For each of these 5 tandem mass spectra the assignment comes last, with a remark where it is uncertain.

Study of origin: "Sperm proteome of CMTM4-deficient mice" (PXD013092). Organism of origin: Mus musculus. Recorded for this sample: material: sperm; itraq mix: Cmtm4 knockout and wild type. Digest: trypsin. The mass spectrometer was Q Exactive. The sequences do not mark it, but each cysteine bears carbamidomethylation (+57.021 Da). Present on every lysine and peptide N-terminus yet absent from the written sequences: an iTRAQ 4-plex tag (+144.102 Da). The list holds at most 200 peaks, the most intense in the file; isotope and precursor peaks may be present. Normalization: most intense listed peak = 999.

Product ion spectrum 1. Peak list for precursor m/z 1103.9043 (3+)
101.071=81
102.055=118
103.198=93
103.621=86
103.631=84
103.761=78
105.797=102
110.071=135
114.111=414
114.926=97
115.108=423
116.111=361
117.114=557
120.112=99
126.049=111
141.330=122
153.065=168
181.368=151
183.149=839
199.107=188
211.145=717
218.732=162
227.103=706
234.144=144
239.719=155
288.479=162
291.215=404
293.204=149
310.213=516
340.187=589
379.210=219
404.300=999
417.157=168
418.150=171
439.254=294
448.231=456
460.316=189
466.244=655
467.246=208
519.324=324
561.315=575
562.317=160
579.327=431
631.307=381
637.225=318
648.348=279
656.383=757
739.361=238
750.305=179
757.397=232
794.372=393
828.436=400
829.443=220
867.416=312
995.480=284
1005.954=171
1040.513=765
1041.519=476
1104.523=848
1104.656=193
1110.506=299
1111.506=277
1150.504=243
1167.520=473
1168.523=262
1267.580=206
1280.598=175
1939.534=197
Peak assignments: 291.215 (y1) | 404.300 (y2) | 519.324 (y3) | 656.383 (y4) | 828.436 (y6) | 1040.513 (y8) | 379.210 (b2) | 466.244 (b3) | 579.327 (b4) | 739.361 (b5) | 867.416 (b6) | 995.480 (b7) | 1110.506 (b8) | 1167.520 (b9) | 1280.598 (b10) | 448.231 (b3-H2O) | 561.315 (b4-H2O) | 1150.504 (b9-NH3) | 183.149 (int. PI-CO) | 199.107 (int. EP-CO) | 211.145 (int. PI) | 227.103 (int. EP) | 310.213 (int. IVP) | 340.187 (int. PEI) | 417.157 (int. CQQ) | 439.254 (int. PIVE) | 637.225 (int. PDGDHD) | 101.071 (immonium Q) | 102.055 (immonium E) | 110.071 (immonium H) | 114.111 (reporter) | 115.108 (reporter) | 116.111 (reporter) | 117.114 (reporter) | 467.246 (b3 iso1) | 562.317 (b4-H2O iso1) | 829.443 (y6 iso1) | 1041.519 (y8 iso1) | 1111.506 (b8 iso1) | 1168.523 (b9 iso1)
Candidate: YASICQQN(deam)GIVPIVEPEILPDGDHDLK
Reliability: 0.99
Monoisotopic mass: 3308.6842 Da

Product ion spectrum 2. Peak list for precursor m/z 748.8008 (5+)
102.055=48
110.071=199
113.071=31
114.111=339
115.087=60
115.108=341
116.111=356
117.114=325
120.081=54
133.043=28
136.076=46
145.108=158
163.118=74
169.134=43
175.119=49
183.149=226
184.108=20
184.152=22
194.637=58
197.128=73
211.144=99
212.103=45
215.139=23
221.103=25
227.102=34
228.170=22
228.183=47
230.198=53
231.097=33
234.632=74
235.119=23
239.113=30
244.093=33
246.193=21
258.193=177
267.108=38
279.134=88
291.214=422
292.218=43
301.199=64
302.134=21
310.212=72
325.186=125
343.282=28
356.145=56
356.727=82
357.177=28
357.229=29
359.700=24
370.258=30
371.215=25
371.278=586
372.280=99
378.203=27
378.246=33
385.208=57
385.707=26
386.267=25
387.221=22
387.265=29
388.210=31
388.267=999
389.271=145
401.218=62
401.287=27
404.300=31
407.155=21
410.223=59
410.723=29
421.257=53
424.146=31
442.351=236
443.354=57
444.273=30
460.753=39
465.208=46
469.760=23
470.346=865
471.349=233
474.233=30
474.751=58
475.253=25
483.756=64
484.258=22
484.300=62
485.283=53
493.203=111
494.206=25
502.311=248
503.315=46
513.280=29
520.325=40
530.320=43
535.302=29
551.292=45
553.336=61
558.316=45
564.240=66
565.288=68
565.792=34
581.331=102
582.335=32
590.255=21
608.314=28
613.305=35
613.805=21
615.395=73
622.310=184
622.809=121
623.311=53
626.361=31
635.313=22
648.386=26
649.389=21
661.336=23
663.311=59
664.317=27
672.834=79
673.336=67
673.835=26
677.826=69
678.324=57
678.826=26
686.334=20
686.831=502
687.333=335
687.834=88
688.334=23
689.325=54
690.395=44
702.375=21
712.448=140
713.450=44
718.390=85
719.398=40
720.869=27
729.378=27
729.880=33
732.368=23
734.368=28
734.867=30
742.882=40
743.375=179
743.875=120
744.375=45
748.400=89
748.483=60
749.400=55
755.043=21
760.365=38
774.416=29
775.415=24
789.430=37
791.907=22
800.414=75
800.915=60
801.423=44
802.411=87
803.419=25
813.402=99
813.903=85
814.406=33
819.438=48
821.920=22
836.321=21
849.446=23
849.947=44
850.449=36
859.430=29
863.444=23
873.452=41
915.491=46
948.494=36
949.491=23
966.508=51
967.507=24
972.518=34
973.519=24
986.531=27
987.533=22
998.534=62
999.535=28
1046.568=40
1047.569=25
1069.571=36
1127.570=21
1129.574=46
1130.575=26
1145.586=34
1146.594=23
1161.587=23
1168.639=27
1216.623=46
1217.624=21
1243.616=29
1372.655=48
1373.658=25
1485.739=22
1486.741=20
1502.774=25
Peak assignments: 291.214 (y1) | 388.267 (y2) | 194.637 (y2²⁺) | 502.311 (y3) | 615.395 (y4) | 712.448 (y5) | 356.727 (y5²⁺) | 258.193 (b1) | 444.273 (b2) | 581.331 (b3) | 718.390 (b4) | 359.700 (b4²⁺) | 819.438 (b5) | 410.223 (b5²⁺) | 966.508 (b6) | 483.756 (b6²⁺) | 1129.574 (b7) | 565.288 (b7²⁺) | 1243.616 (b8) | 622.310 (b8²⁺) | 1372.655 (b9) | 686.831 (b9²⁺) | 1485.739 (b10) | 743.375 (b10²⁺) | 370.258 (y2-H2O) | 484.300 (y3-H2O) | 485.283 (y3-NH3) | 401.218 (b5-H2O²⁺) | 948.494 (b6-H2O) | 474.751 (b6-H2O²⁺) | 613.305 (b8-H2O²⁺) | 677.826 (b9-H2O²⁺) | 734.368 (b10-H2O²⁺) | 734.867 (b10-NH3²⁺) | 230.198 (a1) | 553.336 (a3) | 690.395 (a4) | 169.134 (int. PV-CO) | 183.149 (int. PL-CO) | 184.108 (int. NP-CO) | 197.128 (int. PV) | 211.144 (int. PL) | 212.103 (int. NP) | 215.139 (int. LT) | 221.103 (int. HT-H2O) | 227.102 (int. PE) | 231.097 (int. TE) | 235.119 (int. HP) | 239.113 (int. HT) | 244.093 (int. NE) | 267.108 (int. EH) | 302.134 (int. TEA) | 310.212 (int. PVL) | 325.186 (int. PLN) | 356.145 (int. PEE) | 357.177 (int. NEL) | 407.155 (int. YNE) | 493.203 (int. PEEH) | 513.280 (int. NELR) | 590.255 (int. PEEHP) | 689.325 (int. PEEHPV) | 102.055 (immonium E) | 110.071 (immonium H) | 120.081 (immonium F) | 136.076 (immonium Y) | 145.108 (intact tag) | 114.111 (reporter) | 115.108 (reporter) | 116.111 (reporter) | 117.114 (reporter) | 184.152 (int. PL-CO iso1) | 292.218 (y1 iso1) | 357.229 (y5²⁺ iso1) | 389.271 (y2 iso1) | 410.723 (b5²⁺ iso1) | 475.253 (b6-H2O²⁺ iso1) | 484.258 (b6²⁺ iso1) | 494.206 (int. PEEH iso1) | 503.315 (y3 iso1) | 565.792 (b7²⁺ iso1) | 582.335 (b3 iso1) | 613.805 (b8-H2O²⁺ iso1) | 622.809 (b8²⁺ iso1) | 623.311 (b8²⁺ iso2) | 678.324 (b9-H2O²⁺ iso1) | 678.826 (b9-H2O²⁺ iso2) | 687.333 (b9²⁺ iso1) | 687.834 (b9²⁺ iso2) | 688.334 (b9²⁺ iso3) | 713.450 (y5 iso1) | 719.398 (b4 iso1) | 743.875 (b10²⁺ iso1) | 744.375 (b10²⁺ iso2) | 949.491 (b6-H2O iso1) | 967.507 (b6 iso1) | 1130.575 (b7 iso1) | 1373.658 (b9 iso1) | 1486.741 (b10 iso1)
Candidate: IWHHTFYNELRVAPEEHPVLLTEAPLNPK as its M+1 isotope
Reliability: 0.90
Monoisotopic mass: 3737.9926 Da

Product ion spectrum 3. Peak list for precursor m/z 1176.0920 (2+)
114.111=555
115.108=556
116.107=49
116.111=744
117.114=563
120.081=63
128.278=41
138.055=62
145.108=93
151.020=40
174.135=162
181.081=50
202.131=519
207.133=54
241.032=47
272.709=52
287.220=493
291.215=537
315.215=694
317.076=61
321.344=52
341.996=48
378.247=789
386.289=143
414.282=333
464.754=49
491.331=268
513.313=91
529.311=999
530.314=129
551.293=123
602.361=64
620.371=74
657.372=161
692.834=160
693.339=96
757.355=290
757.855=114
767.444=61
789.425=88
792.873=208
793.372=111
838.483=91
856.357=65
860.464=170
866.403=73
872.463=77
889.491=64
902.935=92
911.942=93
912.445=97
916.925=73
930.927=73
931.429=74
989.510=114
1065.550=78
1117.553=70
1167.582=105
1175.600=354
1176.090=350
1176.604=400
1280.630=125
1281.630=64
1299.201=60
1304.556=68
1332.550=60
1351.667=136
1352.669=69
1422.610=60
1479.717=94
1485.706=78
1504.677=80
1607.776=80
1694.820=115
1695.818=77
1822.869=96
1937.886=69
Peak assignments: 291.215 (y1) | 378.247 (y2) | 491.331 (y3) | 620.371 (y4) | 767.444 (y5) | 838.483 (y6) | 989.510 (y7) | 1117.553 (y8) | 1280.630 (y9) | 1351.667 (y10) | 1479.717 (y11) | 1607.776 (y12) | 1694.820 (y13) | 1822.869 (y14) | 911.942 (y14²⁺) | 1937.886 (y15) | 202.131 (b1) | 315.215 (b2) | 414.282 (b3) | 529.311 (b4) | 657.372 (b5) | 872.463 (b7) | 602.361 (y4-H2O) | 902.935 (y14-H2O²⁺) | 174.135 (a1) | 287.220 (a2) | 386.289 (a3) | 1167.582 (parent-NH3²⁺) | 1176.090 (parent²⁺) | 120.081 (immonium F) | 145.108 (intact tag) | 114.111 (reporter) | 115.108 (reporter) | 116.107 (reporter) | 116.111 (reporter) | 117.114 (reporter) | 530.314 (b4 iso1) | 912.445 (y14²⁺ iso1) | 1281.630 (y9 iso1) | 1352.669 (y10 iso1) | 1695.818 (y13 iso1)
Candidate: GIVDQSQQAYQEAFEISK with a sodium ion in place of a proton (+21.982 Da) (unlocalised)
Reliability: 0.90
Protein match: 14-3-3 protein zeta/delta (Ywhaz, P63101); Residues: 140-157

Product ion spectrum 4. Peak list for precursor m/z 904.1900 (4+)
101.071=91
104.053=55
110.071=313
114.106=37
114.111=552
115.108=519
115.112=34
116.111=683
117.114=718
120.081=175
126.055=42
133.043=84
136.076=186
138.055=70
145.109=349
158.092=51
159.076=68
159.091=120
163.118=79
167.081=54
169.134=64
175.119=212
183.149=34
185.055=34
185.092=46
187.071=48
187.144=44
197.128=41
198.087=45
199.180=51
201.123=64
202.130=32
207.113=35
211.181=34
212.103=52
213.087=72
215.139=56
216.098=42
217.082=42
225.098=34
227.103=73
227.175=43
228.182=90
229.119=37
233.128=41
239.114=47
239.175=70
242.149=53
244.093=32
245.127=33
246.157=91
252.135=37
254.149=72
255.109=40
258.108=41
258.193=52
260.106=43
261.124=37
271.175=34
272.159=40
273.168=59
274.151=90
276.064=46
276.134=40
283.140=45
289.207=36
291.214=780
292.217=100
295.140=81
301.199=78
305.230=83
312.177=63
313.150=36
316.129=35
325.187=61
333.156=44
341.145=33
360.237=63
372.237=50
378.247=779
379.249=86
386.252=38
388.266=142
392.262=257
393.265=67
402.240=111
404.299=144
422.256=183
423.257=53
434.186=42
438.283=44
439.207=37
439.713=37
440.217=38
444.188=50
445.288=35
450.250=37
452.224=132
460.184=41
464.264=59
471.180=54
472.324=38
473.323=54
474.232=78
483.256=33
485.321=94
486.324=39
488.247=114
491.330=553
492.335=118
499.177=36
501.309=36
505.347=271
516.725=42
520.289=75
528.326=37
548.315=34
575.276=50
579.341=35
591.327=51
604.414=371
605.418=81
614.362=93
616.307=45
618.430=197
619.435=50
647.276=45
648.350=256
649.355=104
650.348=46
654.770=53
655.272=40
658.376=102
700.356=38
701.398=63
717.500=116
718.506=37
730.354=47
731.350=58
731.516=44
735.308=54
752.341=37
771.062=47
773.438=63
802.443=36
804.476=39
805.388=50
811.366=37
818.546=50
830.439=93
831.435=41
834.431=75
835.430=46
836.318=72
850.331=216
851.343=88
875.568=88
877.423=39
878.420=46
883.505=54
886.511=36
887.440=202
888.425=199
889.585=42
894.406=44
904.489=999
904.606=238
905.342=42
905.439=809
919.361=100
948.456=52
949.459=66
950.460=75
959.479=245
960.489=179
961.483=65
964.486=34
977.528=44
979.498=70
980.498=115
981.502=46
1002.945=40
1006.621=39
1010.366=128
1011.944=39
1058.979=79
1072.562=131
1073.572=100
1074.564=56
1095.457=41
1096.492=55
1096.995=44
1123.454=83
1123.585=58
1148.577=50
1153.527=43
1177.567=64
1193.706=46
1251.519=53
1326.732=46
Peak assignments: 291.214 (y1) | 378.247 (y2) | 491.330 (y3) | 604.414 (y4) | 717.500 (y5) | 818.546 (y6) | 875.568 (y7) | 438.283 (y7²⁺) | 274.151 (b1) | 488.247 (b3) | 575.276 (b4) | 735.308 (b5) | 850.331 (b6) | 1010.366 (b7) | 1123.454 (b8) | 1251.519 (b9) | 1096.492 (b18²⁺) | 1153.527 (b20²⁺) | 360.237 (y2-H2O) | 473.323 (y3-H2O) | 1058.979 (b17-H2O²⁺) | 246.157 (a1) | 1095.457 (a8) | 198.087 (int. GGT-H2O) | 216.098 (int. GGT) | 254.149 (int. GTL-H2O) | 272.159 (int. GTL) | 333.156 (int. QGF) | 101.071 (immonium Q) | 104.053 (immonium M) | 110.071 (immonium H) | 120.081 (immonium F) | 133.043 (immonium C(cam)) | 145.109 (intact tag) | 114.106 (reporter) | 114.111 (reporter) | 115.108 (reporter) | 115.112 (reporter) | 116.111 (reporter) | 117.114 (reporter) | 292.217 (y1 iso1) | 379.249 (y2 iso1) | 492.335 (y3 iso1) | 605.418 (y4 iso1) | 718.506 (y5 iso1) | 1096.995 (b18²⁺ iso1)
Candidate: EAE(me)SCDCLQGFQLTHSLGGGTGSGMGTLLISK
Reliability: 0.80
Alternative assignments: E(me)AESCDCLQGFQLTHSLGGGTGSGMGTLLISK (confidence 0.10)
The fragments leave the site open.

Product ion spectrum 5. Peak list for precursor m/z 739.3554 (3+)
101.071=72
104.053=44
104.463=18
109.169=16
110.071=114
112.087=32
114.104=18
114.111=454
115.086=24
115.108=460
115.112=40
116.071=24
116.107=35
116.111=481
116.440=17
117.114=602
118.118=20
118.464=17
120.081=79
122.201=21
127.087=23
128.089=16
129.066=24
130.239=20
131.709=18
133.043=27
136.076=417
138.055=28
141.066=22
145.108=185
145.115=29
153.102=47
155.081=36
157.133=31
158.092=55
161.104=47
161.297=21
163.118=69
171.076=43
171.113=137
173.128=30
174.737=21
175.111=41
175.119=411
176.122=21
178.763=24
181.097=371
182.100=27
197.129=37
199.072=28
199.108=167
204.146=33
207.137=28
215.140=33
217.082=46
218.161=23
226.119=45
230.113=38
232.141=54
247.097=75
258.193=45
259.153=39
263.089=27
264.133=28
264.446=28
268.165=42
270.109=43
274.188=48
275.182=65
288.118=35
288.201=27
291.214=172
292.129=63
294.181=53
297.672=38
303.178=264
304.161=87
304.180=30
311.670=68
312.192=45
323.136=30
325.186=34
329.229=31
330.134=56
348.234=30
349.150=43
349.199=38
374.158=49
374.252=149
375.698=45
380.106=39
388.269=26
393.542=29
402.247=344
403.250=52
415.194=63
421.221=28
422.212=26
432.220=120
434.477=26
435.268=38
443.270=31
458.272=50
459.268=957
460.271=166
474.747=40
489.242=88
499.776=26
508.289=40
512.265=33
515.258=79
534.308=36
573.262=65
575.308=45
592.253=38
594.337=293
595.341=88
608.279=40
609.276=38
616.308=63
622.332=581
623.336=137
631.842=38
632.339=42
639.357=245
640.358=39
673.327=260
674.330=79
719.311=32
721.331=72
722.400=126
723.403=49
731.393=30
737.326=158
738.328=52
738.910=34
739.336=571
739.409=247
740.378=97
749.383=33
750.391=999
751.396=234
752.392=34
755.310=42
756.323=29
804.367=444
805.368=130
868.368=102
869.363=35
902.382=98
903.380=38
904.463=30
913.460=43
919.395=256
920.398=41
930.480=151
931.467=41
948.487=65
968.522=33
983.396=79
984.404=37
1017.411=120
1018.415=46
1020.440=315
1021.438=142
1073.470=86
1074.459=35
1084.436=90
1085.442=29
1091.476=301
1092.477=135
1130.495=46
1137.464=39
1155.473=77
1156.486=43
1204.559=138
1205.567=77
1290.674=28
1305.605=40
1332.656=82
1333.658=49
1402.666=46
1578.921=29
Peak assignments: 175.119 (y1) | 304.161 (y2) | 432.220 (y3) | 737.326 (y6) | 868.368 (y7) | 983.396 (y8) | 1084.436 (y9) | 1155.473 (y10) | 232.141 (b1) | 303.178 (b2) | 402.247 (b3) | 459.268 (b4) | 622.332 (b5) | 750.391 (b6) | 948.487 (b8) | 158.092 (y1-NH3) | 415.194 (y3-NH3) | 515.258 (y4-CH4SO) | 616.308 (y5-CH4SO) | 673.327 (y6-CH4SO) | 719.311 (y6-H2O) | 804.367 (y7-CH4SO) | 919.395 (y8-CH4SO) | 1020.440 (y9-CH4SO) | 1091.476 (y10-CH4SO) | 1137.464 (y10-H2O) | 1204.559 (y11-CH4SO) | 1305.605 (y12-CH4SO) | 1402.666 (y13-CH4SO) | 930.480 (b8-H2O) | 931.467 (b8-NH3) | 204.146 (a1) | 275.182 (a2) | 374.252 (a3) | 594.337 (a5) | 722.400 (a6) | 171.113 (int. AV) | 181.097 (int. PT-H2O) | 197.129 (int. TL-H2O) | 199.072 (int. TD-H2O) | 199.108 (int. PT) | 215.140 (int. TL) | 217.082 (int. TD) | 226.119 (int. QP) | 264.133 (int. YQ-CO) | 270.109 (int. ATD-H2O) | 288.118 (int. ATD) | 292.129 (int. YQ) | 294.181 (int. PTL-H2O) | 312.192 (int. PTL) | 349.150 (int. GYQ) | 101.071 (immonium Q) | 104.053 (immonium M) | 112.087 (immonium R-NH3) | 136.076 (immonium Y) | 145.108 (intact tag) | 114.104 (reporter) | 114.111 (reporter) | 115.108 (reporter) | 115.112 (reporter) | 116.107 (reporter) | 116.111 (reporter) | 117.114 (reporter) | 118.118 (reporter iso1) | 176.122 (y1 iso1) | 182.100 (int. PT-H2O iso1) | 304.180 (b2 iso1) | 403.250 (b3 iso1) | 460.271 (b4 iso1) | 595.341 (a5 iso1) | 623.336 (b5 iso1) | 674.330 (y6-CH4SO iso1) | 723.403 (a6 iso1) | 738.328 (y6 iso1) | 751.396 (b6 iso1) | 805.368 (y7-CH4SO iso1) | 920.398 (y8-CH4SO iso1) | 984.404 (y8 iso1) | 1021.438 (y9-CH4SO iso1) | 1085.442 (y9 iso1) | 1092.477 (y10-CH4SO iso1) | 1156.486 (y10 iso1) | 1205.567 (y11-CH4SO iso1)
Candidate: SAVGYQPTLATDMGTM(ox)QER
Reliability: 0.65
Alternative assignments: SAVGYQPTLATDM(ox)GTMQER (confidence 0.35)
The fragments leave the site open.
Protein match: ATP synthase F(1) complex catalytic subunit beta, mitochondrial (Atp5f1b, P56480); Residues: 327-345